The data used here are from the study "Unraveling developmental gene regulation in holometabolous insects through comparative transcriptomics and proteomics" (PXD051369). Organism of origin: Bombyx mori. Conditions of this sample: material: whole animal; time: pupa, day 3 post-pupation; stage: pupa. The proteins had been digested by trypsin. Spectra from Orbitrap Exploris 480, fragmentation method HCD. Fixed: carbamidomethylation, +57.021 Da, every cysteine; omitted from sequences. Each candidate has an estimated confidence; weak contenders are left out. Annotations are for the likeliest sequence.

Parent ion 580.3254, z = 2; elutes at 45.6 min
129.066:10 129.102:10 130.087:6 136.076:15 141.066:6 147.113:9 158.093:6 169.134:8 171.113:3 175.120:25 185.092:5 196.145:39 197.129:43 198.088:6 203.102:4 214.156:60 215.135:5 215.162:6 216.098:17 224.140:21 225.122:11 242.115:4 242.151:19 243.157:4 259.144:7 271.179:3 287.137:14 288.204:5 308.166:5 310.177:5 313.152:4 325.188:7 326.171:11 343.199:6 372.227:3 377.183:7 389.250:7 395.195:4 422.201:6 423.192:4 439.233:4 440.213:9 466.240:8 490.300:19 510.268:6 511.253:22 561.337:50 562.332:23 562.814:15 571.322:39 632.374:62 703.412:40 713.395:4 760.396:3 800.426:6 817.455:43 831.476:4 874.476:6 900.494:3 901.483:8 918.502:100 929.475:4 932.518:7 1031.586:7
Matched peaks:
175.120	y1+ +R
288.204	y2+ +I
389.250	y3+ +T
490.300	y4+ +T
561.337	y5+ +A
632.374	y6+ +A
703.412	y7+ +A
817.455	y8+ +N
918.502	y9+ +T
1031.586	y10+ +L
242.151	b2+ +QL
343.199	b3+ +T
158.093	y1-NH3+
271.179	y2-NH3+
372.227	y3-NH3+
800.426	y8-NH3+
900.494	y9-H2O+
901.483	y9-NH3+
224.140	b2-H2O+
225.122	b2-NH3+
325.188	b3-H2O+
326.171	b3-NH3+
439.233	b4-H2O+
440.213	b4-NH3+
510.268	b5-H2O+
511.253	b5-NH3+
214.156	a2+
571.322	precursor-H2O++
185.092	int TT-H2O
198.088	int TN-H2O
203.102	int TT
216.098	int TN
287.137	int TNA
Candidate sequences:
#1 QLTNAAATTIR - 0.99
Mods: none; Molecular formula: C48H86N16O17; Share of listed intensity explained: 70%; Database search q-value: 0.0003